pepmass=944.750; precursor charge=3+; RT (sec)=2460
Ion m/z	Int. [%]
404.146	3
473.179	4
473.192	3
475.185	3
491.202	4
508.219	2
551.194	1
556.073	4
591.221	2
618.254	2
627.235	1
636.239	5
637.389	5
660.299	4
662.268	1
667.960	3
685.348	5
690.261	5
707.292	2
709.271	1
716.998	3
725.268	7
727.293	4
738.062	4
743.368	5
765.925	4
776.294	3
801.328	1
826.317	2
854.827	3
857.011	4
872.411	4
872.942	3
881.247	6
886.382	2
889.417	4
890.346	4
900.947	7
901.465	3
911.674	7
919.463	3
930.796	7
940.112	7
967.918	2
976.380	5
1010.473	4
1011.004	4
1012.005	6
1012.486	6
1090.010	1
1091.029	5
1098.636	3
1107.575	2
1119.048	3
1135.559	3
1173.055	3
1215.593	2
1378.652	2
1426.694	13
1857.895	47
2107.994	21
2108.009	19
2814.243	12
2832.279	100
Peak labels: y11 at 1107.575; y13^2 at 685.348; y14 at 1426.694; y17^2 at 872.411; y18^2 at 900.947; y19 at 1857.895; y21 at 2107.994; y22^2 at 1090.010; b4 at 404.146; b7 at 725.268; b6-18 at 636.239
Top candidate: SSNDSYASYGGPYGGFDGGYGHPPGPIR
How sure: strong, 90%
Modified residues: none
Elemental formula: C126H170N34O42
Calculated mass: 2831.2212 Da
Backbone bonds with an ion: 9 of 27
Observed mass: 2831.228 Da
Stretches of unproven order: S1-D4, S5-Y6, S8-Y9, P12-G14, F16-D17, G18-R28

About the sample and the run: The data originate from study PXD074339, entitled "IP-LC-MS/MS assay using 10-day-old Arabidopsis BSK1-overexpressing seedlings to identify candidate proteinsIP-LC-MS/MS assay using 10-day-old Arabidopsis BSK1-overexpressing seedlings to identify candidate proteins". Derived from Arabidopsis thaliana. Sample conditions: material: seedlings; time: 10 days; extract: anti-GFP immunoprecipitation. Proteolysis was carried out with trypsin. Spectra were recorded on timsTOF Pro using CID fragmentation.